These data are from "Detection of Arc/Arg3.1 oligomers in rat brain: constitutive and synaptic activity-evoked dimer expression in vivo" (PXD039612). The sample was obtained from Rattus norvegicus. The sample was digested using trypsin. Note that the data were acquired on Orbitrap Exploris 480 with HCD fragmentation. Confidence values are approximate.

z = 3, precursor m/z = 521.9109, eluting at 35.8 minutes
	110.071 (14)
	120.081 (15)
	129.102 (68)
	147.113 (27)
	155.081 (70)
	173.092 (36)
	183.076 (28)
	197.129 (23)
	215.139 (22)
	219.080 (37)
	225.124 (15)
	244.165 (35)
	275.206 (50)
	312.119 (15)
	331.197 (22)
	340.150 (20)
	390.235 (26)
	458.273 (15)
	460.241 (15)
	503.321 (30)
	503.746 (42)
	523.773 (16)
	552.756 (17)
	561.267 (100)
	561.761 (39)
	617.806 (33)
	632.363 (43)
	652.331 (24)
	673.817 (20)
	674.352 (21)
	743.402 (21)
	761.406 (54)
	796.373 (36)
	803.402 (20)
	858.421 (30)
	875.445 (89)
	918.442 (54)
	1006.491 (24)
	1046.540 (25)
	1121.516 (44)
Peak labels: 147.113 y(1) +K, 275.206 y(2) +K, 390.235 y(3) +D, 503.321 y(4) +L, 632.363 y(5) +E, 761.406 y(6) +E, 875.445 y(7) +N, 1006.491 y(8) +M, 503.746 y(8)++, 1121.516 y(9) +D, 561.267 y(9)++, 617.806 y(10)++ +L, 129.102 y(1)-H2O, 743.402 y(6)-H2O, 858.421 y(7)-NH3, 552.756 y(9)-NH3++, 673.817 y(11)-NH3++, 183.076 b(2)-H2O, 312.119 b(3)-H2O, 173.092 a(2)
Assignment: EAELDMNEELDKK - almost certain
Modifications: none; Elemental formula: C64H106N16O27S; Theoretical neutral mass: 1562.7134 Da; Backbone bonds with an ion: 10 of 12; Taxon: Rattus norvegicus
Probably co-isolated: GGSGSHNWGTVKDELTESPK, 4+, precursor 522.25. Ions: 244.165 y(2), 331.197 y(3), 460.241 y(4), 918.442 y(8), 1046.540 y(9)